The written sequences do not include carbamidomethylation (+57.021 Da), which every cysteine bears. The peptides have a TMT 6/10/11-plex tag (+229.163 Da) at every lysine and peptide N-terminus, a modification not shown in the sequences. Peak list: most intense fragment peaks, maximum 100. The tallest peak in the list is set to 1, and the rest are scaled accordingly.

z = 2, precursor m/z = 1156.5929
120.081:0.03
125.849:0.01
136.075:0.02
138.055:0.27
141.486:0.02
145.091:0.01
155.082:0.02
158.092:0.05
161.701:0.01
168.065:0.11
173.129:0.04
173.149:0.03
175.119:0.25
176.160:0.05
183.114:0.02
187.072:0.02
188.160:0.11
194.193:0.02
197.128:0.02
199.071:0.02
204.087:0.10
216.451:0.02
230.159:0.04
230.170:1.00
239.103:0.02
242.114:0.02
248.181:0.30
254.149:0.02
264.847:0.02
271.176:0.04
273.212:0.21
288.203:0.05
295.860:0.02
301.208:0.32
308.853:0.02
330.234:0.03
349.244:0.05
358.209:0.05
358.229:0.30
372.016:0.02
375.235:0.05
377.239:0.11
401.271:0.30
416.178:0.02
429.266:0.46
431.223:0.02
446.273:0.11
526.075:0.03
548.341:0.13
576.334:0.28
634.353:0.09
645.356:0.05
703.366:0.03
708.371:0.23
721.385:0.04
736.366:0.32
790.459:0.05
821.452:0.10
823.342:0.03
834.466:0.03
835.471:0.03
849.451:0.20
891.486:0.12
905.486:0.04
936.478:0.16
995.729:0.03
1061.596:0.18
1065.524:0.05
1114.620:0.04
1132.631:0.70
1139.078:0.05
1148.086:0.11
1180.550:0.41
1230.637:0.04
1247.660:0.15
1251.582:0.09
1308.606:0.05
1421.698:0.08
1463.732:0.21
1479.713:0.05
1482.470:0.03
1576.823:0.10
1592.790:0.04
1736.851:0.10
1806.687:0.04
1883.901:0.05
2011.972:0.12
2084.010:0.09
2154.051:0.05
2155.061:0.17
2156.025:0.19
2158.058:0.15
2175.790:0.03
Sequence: AGAFCLSEDAGLGISSTASLR
Conf.: confident, 99%
Formula: C95[13C]4H163N26[15N]O34S
Theoretical neutral mass: 2311.1681 Da
Precursor mass error: +1.4 ppm
Intensity explained: 73%
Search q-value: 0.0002
Precursor neutral mass: 2311.171 Da
Assigned peaks: 230.170 whole tag, 1132.631 y12, 429.266 b3, 1180.550 b9, 301.208 b1, 736.366 b5, 358.229 b2, 401.271 a3, 576.334 b4, 175.119 y1, 708.371 a5, 273.212 a1, 1463.732 y15, 849.451 b6, 1061.596 y11, 936.478 b7, 1247.660 y13, 548.341 a4, 891.486 y9, 2011.972 y20, 1148.086 p-17^2, 446.273 y4, 821.452 a6, 1736.851 y17, 1576.823 y16, 634.353 y6, 1251.582 b10, 1421.698 b12, 158.092 y1-17, 1308.606 b11, 358.209 y3-17, 375.235 y3, 1065.524 b8, 288.203 y2, 1230.637 y13-17, 721.385 y7, 271.176 y2-17, 1114.620 y12-18, 834.466 y8, 330.234 a2, 120.081 immonium F, 187.072 internal DA

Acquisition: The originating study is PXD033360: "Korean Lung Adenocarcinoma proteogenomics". Sample species: Homo sapiens. The sample: material: lung tissue; clinical group: never-smoker lung adenocarcinoma without EGFR or ALK alteration; extract: tryptic peptides, high-pH reversed-phase fraction, global proteome; fraction: 21. Digestion: trypsin. Fragment spectra were generated by HCD and measured on Q Exactive.